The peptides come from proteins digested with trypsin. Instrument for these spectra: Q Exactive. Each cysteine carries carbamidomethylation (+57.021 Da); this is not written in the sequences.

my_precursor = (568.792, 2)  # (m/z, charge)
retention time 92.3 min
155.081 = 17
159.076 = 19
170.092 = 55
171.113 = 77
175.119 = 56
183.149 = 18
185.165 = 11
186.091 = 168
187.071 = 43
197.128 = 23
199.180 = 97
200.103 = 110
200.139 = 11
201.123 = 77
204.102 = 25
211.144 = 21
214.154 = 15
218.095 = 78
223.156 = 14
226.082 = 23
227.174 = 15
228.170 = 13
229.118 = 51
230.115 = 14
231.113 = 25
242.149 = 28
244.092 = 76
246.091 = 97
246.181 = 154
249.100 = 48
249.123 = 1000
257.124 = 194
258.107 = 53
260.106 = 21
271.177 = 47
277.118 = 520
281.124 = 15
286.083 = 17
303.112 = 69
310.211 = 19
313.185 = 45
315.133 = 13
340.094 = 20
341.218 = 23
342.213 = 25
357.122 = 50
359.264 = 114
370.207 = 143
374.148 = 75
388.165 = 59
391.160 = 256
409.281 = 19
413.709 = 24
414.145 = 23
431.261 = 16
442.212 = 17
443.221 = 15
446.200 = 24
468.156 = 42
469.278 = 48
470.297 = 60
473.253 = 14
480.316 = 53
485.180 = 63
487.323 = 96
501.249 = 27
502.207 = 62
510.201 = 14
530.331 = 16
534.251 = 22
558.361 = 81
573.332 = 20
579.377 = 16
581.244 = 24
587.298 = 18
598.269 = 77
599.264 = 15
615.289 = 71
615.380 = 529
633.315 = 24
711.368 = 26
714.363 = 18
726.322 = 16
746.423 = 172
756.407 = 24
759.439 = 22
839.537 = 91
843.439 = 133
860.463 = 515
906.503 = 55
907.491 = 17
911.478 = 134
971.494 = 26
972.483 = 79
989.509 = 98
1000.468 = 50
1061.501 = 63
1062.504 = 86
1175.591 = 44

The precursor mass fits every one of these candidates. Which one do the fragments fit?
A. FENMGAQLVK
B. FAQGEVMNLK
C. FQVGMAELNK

Option: A; peptide: FENMGAQLVK.

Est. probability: 99%
Ions assigned:
y2: 246.181
y3: 359.264
y4: 487.323
y5: 558.361
y6: 615.380
y7: 746.423
y8: 860.463
y9: 989.509
b2: 277.118
b3: 391.160
y2-18: 228.170
y4-17: 470.297
y8-17: 843.439
y9-18: 971.494
y9-17: 972.483
a2: 249.123
internal AQ: 200.103
internal NM-28: 218.095
internal EN-18: 226.082
internal EN: 244.092
internal NM: 246.091
internal GAQ: 257.124
internal MGA: 260.106
internal NMG: 303.112
internal AQL: 313.185
internal QLV: 341.218
internal GAQL: 370.207
internal NMGA: 374.148
internal MGAQ: 388.165
Further peaks fit a co-eluting peptide: VAAGEAGGITQHIGAYHVETER, charge 4, m/z 567.29; its peaks: b2 171.113, y1 175.119, b3 242.149, y4 534.251, y5 633.315, y9 1061.501